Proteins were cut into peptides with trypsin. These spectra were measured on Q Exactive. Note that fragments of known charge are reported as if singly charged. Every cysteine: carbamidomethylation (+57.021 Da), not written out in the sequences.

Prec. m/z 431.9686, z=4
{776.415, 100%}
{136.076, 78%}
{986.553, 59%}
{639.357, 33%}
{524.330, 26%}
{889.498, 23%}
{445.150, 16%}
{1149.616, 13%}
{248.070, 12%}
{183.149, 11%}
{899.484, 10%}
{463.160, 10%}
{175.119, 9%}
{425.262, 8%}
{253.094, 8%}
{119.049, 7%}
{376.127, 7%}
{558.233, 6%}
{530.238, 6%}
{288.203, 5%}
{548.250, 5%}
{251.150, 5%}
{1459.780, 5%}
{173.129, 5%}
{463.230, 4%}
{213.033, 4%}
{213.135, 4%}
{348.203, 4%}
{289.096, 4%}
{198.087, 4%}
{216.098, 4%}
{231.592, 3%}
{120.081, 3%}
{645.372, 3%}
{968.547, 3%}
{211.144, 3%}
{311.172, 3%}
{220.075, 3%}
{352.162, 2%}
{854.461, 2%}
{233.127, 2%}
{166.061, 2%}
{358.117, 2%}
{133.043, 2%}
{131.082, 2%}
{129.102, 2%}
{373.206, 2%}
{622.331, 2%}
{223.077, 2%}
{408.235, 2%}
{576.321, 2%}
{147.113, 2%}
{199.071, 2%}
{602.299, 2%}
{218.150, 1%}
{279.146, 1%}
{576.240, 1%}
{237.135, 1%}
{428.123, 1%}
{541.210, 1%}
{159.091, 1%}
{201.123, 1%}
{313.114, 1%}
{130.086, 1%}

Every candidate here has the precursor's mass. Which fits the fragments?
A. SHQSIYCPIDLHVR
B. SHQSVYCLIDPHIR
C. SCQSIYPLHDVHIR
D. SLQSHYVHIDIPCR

Answer: C

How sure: 99%
Peak identities:
175.119	y(1)
288.203	y(2)
425.262	y(3)
213.135	y(3)^2
524.330	y(4)
639.357	y(5)
776.415	y(6)
889.498	y(7)
986.553	y(8)
1149.616	y(9)
248.070	b(2)
376.127	b(3)
463.160	b(4)
576.240	b(5)
408.235	y(3)-17
622.331	y(5)-17
968.547	y(8)-18
1459.780	y(12)-18
358.117	b(3)-18
445.150	b(4)-18
558.233	b(5)-18
220.075	a(2)
548.250	a(5)
173.129	int(SI-28)
183.149	int(PL-28)
198.087	int(QS-18)
201.123	int(SI)
211.144	int(PL)
216.098	int(QS)
237.135	int(VH)
251.150	int(LH)
253.094	int(HD)
289.096	int(CQ)
348.203	int(PLH)
352.162	int(HDV)
463.230	int(PLHD)
133.043	imm(C(cam))
136.076	imm(Y)